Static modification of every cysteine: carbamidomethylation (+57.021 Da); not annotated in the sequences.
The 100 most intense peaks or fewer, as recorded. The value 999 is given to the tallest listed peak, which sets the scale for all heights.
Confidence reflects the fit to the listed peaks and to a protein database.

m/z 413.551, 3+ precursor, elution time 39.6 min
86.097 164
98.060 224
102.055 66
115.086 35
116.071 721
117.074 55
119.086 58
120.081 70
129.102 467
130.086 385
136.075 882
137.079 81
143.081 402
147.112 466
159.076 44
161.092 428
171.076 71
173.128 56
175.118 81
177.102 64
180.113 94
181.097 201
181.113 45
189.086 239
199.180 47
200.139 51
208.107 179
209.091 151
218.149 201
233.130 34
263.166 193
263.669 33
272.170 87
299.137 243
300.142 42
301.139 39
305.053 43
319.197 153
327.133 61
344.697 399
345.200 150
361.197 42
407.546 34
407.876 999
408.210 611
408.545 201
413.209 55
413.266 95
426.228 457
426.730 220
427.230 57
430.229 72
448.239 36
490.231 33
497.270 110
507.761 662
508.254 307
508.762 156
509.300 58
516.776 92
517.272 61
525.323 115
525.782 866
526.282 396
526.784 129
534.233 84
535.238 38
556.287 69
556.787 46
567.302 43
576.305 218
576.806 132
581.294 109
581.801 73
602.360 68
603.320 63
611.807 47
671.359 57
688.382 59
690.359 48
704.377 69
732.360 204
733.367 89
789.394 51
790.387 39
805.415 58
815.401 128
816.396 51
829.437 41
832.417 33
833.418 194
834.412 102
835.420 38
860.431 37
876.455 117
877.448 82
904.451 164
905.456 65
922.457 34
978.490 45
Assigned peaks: 147.112 = y1, 218.149 = y2, 319.197 = y3, 448.239 = y4, 690.359 = y6, 497.270 = y8 2+, 525.782 = y9 2+, 576.305 = y10 2+, 189.086 = b2, 129.102 = y1-H2O, 130.086 = y1-NH3, 200.139 = y2-H2O, 430.229 = y4-H2O, 829.437 = y7-NH3, 516.776 = y9-H2O 2+, 567.302 = y10-H2O 2+, 171.076 = b2-H2O, 161.092 = a2, 407.546 = p-H2O 3+, 407.876 = p-NH3 3+, 361.197 = internal GFR, 86.097 = immonium L/I, 102.055 = immonium E, 120.081 = immonium F, 408.210 = p-NH3 3+ iso1, 408.545 = p-NH3 3+ iso2, 517.272 = y9-H2O 2+ iso1, 526.282 = y9 2+ iso1, 526.784 = y9 2+ iso2, 576.806 = y10 2+ iso1
Rank 1: STGFRELETAK
Confidence in the match: confident
Mods: none | Formula: C53H87N15O19 | Calculated mass: 1237.6303 Da | Share of listed intensity explained: 43% | Cleavages seen: 8 of 10 | Protein match: L-lysine N6-monooxygenase MbtG (BATR1942_02540, A0ABM5LUN7) | Location: 220-230 | Neutral mass: 1237.631 Da | Residues whose order the peaks leave open: F4-R5, E6-L7

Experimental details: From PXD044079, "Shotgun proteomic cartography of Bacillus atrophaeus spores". This sample is of Bacillus atrophaeus ATCC 9372 origin. The peptides result from digestion with trypsin. Instrument: Q Exactive HF.